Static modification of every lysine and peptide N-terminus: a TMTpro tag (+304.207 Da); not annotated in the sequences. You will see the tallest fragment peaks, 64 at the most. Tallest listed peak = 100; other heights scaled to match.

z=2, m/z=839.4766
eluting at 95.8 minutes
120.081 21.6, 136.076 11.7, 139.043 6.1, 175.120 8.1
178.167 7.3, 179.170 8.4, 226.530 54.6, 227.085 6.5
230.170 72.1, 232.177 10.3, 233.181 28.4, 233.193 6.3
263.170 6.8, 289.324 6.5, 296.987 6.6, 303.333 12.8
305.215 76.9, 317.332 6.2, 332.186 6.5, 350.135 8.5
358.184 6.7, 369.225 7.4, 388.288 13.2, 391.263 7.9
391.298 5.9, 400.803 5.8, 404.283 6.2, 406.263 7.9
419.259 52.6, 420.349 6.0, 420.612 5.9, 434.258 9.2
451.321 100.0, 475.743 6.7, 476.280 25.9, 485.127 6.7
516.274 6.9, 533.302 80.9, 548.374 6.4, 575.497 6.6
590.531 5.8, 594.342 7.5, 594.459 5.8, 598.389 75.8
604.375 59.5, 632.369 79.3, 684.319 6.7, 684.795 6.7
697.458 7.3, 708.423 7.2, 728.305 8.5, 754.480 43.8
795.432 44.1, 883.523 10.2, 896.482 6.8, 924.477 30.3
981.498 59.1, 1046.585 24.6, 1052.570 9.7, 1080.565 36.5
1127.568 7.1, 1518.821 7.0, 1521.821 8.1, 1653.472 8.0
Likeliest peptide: NGGVYEGVFK
ID confidence: 99%
Mass error: +0.2 ppm; Explained intensity: 67%; Backbone bonds with an ion: 9 of 9; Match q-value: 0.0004; Protein match: Ataxin 2 (Atxn2, A0A8I5ZRB2); Residues the ladder does not order: none
Assignments:
  120.08 imm. F
  136.08 imm. Y
  305.22 tag ion
  350.14 YEG internal
  391.26 a1
  419.26 b1
  451.32 y1
  476.28 b2
  516.27 b3-NH3
  533.30 b3
  598.39 y2
  604.38 a4
  632.37 b4
  697.46 y3
  754.48 y4
  795.43 b5
  883.52 y5
  896.48 a6
  924.48 b6
  981.50 b7
  1046.59 y6
  1052.57 a8
  1080.57 b8

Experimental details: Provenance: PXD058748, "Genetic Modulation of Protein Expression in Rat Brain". The analysed material came from Rattus norvegicus. The sample: material: whole brain. Protease: trypsin. Precursors were fragmented using HCD; instrument: Orbitrap Fusion.